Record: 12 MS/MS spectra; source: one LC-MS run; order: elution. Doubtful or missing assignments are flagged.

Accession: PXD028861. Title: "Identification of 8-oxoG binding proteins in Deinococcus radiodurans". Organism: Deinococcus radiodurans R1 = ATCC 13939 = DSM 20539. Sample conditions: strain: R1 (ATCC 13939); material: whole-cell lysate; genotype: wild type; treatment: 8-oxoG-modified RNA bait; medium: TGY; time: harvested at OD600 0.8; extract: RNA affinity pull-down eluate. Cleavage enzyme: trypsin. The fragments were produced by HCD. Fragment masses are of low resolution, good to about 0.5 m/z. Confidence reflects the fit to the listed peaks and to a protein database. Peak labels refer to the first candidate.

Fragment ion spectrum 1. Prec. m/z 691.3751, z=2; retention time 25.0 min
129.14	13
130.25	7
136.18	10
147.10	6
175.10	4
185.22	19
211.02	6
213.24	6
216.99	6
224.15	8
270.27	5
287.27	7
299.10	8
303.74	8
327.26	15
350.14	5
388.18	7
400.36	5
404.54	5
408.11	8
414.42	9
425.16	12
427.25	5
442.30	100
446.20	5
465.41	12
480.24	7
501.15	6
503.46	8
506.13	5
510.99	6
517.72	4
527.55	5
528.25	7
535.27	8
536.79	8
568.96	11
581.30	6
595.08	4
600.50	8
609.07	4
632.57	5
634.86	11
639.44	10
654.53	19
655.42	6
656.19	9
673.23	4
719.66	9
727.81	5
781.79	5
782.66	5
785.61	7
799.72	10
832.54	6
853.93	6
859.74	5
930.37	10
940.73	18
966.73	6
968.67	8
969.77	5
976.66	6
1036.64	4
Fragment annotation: 442.30 = y4+; 654.53 = y6+ +PD; 782.66 = y7+ +K; 968.67 = y9+ +DA; 634.86 = y12++ +VNS; 213.24 = b2+ +IV; 327.26 = b3+ +N; 414.42 = b4+ +S; 600.50 = b6+ +DA; 940.73 = b9+ +KPD; 185.22 = a2+; 655.42 = y6+ M+1; 969.77 = y9+ M+1
Candidate: IVNSDAKPDPAVR
Confidence: almost certain

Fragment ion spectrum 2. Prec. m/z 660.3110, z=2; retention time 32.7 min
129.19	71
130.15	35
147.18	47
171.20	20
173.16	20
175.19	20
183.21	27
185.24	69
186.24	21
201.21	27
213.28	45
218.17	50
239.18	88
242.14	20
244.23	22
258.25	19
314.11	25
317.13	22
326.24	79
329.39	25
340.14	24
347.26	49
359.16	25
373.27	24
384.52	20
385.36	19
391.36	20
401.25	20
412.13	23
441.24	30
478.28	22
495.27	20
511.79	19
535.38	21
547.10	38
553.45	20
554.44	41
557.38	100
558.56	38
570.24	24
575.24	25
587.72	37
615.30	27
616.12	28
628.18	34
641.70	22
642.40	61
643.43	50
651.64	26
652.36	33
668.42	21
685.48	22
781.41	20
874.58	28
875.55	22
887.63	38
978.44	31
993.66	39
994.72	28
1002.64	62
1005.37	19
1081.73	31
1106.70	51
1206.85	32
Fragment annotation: 147.18 = y1+ +K; 218.17 = y2+ +A; 347.26 = y3+ +E; 557.38 = y5+ +PI; 685.48 = y6+ +Q; 887.63 = y8+ +DS; 1002.64 = y9+ +D; 575.24 = y10++ +M[Oxidation]; 171.20 = b2+ +LG; 129.19 = y1-H2O+; 201.21 = y2-NH3+; 668.42 = y6-NH3+; 651.64 = precursor-H2O++; 558.56 = y5+ M+1
Candidate: LGM[Oxidation]DDSQPIEAK
Confidence: almost certain

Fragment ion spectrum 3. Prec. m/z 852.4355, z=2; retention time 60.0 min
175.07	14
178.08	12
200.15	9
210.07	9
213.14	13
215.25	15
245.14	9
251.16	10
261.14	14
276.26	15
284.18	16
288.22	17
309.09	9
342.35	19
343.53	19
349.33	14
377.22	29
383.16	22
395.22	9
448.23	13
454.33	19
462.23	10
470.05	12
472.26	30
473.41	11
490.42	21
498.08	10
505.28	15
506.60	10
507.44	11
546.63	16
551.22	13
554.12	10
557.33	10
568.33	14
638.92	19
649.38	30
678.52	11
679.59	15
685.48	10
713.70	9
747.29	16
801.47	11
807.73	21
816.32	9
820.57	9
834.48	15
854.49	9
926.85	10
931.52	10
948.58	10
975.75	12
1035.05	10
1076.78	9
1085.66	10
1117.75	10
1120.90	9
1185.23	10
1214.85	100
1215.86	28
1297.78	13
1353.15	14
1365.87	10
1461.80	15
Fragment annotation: 175.07 = y1+ +R; 288.22 = y2+ +L; 931.52 = y9+; 1214.85 = y12+ +PEG; 215.25 = b2+ +IT; 490.42 = b5+ +GAM[Oxidation]; 342.35 = y3-NH3+; 462.23 = a5+; 472.26 = b5-H2O+ or y4+; 1117.75 = y11+ or b12+; 1215.86 = y12+ M+1
Candidate: ITGAM[Oxidation]PEGATATDLALR
Confidence: almost certain

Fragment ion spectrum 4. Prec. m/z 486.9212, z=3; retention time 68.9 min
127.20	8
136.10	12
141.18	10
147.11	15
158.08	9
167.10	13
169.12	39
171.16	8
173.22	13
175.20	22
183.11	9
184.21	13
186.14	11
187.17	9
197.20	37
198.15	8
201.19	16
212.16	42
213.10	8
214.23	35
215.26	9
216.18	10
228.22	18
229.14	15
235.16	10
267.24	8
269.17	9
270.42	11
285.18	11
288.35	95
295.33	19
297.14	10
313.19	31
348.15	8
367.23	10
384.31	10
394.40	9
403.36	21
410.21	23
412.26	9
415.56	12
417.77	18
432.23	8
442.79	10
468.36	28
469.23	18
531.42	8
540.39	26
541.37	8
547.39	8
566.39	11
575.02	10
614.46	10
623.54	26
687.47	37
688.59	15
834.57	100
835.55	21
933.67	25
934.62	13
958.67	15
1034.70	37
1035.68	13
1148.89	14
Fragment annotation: 175.20 = y1+ +R; 288.35 = y2+ +L; 403.36 = y3+ +D; 540.39 = y4+ +H; 687.47 = y5+ +F; 834.57 = y6+ +F; 417.77 = y6++; 933.67 = y7+ +V; 1034.70 = y8+ +T; 575.02 = y9++ +N; 623.54 = y10++ +P; 214.23 = b2+ +VN; 313.19 = b6++; 614.46 = y10-H2O++; 197.20 = b2-NH3+; 541.37 = y4+ M+1; 688.59 = y5+ M+1; 835.55 = y6+ M+1; 934.62 = y7+ M+1; 1035.68 = y8+ M+1
Candidate: VNPNTVFFHDLR
Confidence: almost certain

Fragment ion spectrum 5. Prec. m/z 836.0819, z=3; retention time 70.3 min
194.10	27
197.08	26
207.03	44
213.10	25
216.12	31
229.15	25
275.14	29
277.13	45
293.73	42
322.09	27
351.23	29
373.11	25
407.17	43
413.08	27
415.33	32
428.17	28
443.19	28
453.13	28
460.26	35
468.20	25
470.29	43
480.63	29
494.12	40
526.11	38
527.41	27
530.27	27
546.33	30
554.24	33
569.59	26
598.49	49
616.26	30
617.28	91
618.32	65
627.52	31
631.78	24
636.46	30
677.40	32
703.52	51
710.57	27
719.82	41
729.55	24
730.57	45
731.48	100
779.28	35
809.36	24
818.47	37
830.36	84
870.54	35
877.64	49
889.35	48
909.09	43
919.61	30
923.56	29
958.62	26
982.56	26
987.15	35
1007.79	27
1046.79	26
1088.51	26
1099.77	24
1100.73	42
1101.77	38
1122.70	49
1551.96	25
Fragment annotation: 322.09 = y2+ +FR; 197.08 = y3++ +A; 877.64 = y8+; 703.52 = y12++; 809.36 = y14++ +PD; 909.09 = y16++ +KA; 1088.51 = y19++ +QDD; 460.26 = b4+; 818.47 = b7+ +DDK; 889.35 = b8+ +A; 494.12 = b9++ +P; 443.19 = b4-NH3+; 830.36 = precursor-H2O+++
Candidate: AFLQDDKAPDQREDVGLQSAFR
Confidence: almost certain

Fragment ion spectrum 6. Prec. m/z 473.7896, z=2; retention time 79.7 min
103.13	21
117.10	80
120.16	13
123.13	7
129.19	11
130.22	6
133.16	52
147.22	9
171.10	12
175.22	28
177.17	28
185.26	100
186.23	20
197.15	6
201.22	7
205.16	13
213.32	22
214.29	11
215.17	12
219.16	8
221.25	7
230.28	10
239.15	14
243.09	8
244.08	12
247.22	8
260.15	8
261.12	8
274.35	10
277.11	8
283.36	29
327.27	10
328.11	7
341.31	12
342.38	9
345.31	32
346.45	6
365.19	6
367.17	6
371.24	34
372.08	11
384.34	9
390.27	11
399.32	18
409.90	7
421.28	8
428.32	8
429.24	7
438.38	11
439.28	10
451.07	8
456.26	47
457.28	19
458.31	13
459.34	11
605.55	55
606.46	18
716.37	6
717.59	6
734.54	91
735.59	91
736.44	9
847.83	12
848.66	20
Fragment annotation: 175.22 = y1+ +R; 274.35 = y2+ +V; 345.31 = y3+ +A; 605.55 = y5+ +FL; 734.54 = y6+ +E; 847.83 = y7+ +L; 213.32 = b2+ +VL; 327.27 = y3-H2O+; 716.37 = y6-H2O+; 185.26 = a2+; 120.16 = immonium F; 606.46 = y5+ M+1
Candidate: VLEFLAVR
Confidence: almost certain

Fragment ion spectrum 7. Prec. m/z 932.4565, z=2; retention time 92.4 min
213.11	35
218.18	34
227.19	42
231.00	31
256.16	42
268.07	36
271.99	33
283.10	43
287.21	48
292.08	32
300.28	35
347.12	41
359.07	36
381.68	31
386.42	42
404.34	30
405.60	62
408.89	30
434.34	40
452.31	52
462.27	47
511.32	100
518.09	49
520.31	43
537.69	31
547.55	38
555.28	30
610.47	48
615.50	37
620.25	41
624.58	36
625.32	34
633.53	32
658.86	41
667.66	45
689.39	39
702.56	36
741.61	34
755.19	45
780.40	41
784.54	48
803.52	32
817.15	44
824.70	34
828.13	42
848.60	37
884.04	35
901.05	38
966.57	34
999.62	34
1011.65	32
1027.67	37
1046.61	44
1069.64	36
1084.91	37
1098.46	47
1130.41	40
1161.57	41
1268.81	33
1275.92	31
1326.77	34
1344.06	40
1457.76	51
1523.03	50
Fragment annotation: 520.31 = y4+; 780.40 = y6+ +LF; 741.61 = b6+
Candidate: IDRLNELDDLFESER
Confidence: highly likely

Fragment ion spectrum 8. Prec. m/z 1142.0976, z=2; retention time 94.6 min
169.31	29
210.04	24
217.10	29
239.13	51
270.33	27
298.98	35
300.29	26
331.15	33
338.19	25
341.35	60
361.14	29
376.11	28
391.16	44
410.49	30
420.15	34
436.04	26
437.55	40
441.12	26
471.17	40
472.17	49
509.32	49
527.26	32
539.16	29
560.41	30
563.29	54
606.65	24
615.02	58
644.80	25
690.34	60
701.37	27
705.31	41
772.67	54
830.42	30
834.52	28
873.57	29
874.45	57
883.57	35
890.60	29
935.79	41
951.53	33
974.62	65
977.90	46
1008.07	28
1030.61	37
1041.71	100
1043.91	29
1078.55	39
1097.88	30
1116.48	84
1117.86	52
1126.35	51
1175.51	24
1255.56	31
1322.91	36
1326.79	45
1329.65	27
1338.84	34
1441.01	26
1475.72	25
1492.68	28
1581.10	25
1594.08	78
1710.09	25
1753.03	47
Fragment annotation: 772.67 = y7+; 873.57 = y8+ +T; 1041.71 = y10+ +PA; 1255.56 = y12+ +DV; 1326.79 = y13+ +A; 1594.08 = y16+ +PGL; 890.60 = y18++ +AD; 391.16 = b4+; 690.34 = b7+ +LAD; 1097.88 = y22-H2O++
Candidate: AVYGLADPGLADVPATPLTENAK
Confidence: highly likely

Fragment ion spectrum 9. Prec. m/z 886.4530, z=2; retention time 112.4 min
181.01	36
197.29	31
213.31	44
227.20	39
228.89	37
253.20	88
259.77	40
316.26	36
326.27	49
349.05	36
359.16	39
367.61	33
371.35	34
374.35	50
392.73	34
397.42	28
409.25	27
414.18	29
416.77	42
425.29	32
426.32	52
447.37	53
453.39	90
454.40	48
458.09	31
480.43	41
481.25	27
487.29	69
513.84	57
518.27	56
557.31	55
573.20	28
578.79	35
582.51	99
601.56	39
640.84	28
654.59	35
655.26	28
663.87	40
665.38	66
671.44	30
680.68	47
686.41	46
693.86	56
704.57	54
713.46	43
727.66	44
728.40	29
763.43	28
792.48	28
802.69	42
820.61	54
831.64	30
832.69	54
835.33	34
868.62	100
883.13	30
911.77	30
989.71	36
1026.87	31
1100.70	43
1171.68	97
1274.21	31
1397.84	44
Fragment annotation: 601.56 = y6+; 671.44 = b6+; 1171.68 = b10+; 1397.84 = b12+ +PE
Candidate: LFAPLELEEEPEVVAS
Confidence: about even

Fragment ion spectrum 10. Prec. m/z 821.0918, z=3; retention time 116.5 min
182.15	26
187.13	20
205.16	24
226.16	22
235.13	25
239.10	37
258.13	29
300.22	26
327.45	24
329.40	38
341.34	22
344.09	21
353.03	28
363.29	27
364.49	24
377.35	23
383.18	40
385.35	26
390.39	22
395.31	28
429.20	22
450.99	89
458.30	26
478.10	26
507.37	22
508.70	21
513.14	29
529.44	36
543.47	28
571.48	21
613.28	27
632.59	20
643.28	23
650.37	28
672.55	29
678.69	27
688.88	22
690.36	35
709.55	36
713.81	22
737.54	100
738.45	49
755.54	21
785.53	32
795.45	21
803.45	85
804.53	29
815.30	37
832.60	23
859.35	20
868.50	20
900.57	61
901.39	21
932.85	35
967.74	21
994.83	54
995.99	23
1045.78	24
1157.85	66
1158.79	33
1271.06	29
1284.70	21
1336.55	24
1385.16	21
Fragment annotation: 803.45 = y7+; 900.57 = y8+ +P; 450.99 = y8++; 1157.85 = y22++; 205.16 = b2+ +FG; 613.28 = b6+; 187.13 = b2-H2O+; 300.22 = b3-H2O+; 672.55 = a7+; 815.30 = precursor-H2O+++; 804.53 = y7+ M+1; 901.39 = y8+ M+1
Candidate: FGLPVVSLIDTQGAYPGLEAEER
Confidence: highly likely

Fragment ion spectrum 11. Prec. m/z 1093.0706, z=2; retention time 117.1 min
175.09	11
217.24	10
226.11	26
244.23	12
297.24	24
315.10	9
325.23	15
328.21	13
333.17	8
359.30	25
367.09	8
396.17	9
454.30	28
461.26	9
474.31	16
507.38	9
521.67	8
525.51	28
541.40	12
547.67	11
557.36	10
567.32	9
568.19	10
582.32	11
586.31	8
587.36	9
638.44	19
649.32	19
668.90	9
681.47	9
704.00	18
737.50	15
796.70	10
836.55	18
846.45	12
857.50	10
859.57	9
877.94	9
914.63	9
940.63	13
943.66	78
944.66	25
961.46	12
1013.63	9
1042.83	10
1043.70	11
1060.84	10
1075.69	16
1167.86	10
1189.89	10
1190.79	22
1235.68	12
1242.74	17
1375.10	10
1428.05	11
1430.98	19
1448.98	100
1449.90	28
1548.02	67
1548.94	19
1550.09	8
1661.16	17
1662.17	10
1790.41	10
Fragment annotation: 175.09 = y1+ +R; 359.30 = y3+ +LA; 474.31 = y4+ +D; 587.36 = y5+ +L; 846.45 = y7+ +QM; 943.66 = y8+ +P; 1042.83 = y9+ +V; 1189.89 = y10+ +F; 1448.98 = y13+ +GSD; 1548.02 = y14+ +V; 1661.16 = y15+ +I; 297.24 = b3+ +APQ; 396.17 = b4+ +V; 525.51 = b5+ +E; 638.44 = b6+ +I; 737.50 = b7+ +V; 1242.74 = b12+; 507.38 = b5-H2O+; 944.66 = y8+ M+1; 1548.94 = y14+ M+1; 1662.17 = y15+ M+1
Candidate: APQVEIVGSDFVPQMLDLAR
Confidence: almost certain

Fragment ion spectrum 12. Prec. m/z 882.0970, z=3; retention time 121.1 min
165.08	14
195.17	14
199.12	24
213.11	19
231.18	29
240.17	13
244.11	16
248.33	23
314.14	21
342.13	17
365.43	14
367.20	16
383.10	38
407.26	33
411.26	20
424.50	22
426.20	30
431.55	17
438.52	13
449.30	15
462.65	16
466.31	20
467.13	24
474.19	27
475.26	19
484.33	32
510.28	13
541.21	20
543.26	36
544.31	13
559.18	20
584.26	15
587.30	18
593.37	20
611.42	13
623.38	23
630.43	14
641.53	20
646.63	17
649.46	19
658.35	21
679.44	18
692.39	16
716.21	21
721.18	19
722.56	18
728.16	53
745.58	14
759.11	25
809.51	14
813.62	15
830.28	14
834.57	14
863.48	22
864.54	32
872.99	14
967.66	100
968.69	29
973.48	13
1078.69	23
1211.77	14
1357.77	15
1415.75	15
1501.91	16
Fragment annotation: 248.33 = y2+ +TK; 466.31 = y4+ +FA; 813.62 = y7+ +SFI; 407.26 = y7++; 967.66 = y9+ +PG; 484.33 = y9++; 1357.77 = y12+ +FDQ; 679.44 = y12++; 1501.91 = y14+ +SG; 231.18 = b2+ +DD; 474.19 = b4+ +EN; 587.30 = b5+ +I; 658.35 = b6+ +A; 449.30 = y4-NH3+; 1078.69 = y10-NH3+; 213.11 = b2-H2O+; 342.13 = b3-H2O+; 968.69 = y9+ M+1
Candidate: DDENIASVLSVSGFDQPGSFIFATK
Confidence: highly likely